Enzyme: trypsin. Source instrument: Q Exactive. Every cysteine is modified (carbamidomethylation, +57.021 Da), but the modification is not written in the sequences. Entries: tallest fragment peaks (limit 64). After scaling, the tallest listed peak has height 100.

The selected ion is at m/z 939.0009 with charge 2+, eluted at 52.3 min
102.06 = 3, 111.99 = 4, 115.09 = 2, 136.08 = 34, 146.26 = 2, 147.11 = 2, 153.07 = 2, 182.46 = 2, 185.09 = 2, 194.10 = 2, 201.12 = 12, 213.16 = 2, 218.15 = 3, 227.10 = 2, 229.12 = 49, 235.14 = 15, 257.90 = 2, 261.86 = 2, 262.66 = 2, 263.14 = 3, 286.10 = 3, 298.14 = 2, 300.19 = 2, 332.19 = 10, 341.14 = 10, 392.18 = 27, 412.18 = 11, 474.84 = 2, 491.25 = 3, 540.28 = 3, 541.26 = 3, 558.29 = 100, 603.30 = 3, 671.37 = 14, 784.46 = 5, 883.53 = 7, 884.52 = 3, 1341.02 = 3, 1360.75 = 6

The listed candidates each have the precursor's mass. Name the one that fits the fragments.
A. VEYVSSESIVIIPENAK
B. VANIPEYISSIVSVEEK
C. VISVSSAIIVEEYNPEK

A.

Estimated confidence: 99%
Fragment assignments: imm(E) (102.06), imm(Y) (136.08), y1 (147.11), a2 (201.12), int(IV) (213.16), y2 (218.15), int(PE) (227.10), b2 (229.12), int(YV-28) (235.14), int(YV) (263.14), y3 (332.19), int(PEN) (341.14), b3 (392.18), int(PENA) (412.18), b4 (491.25), y5-18 (540.28), y5-17 (541.26), y5 (558.29), y6 (671.37), y7 (784.46), y8 (883.53)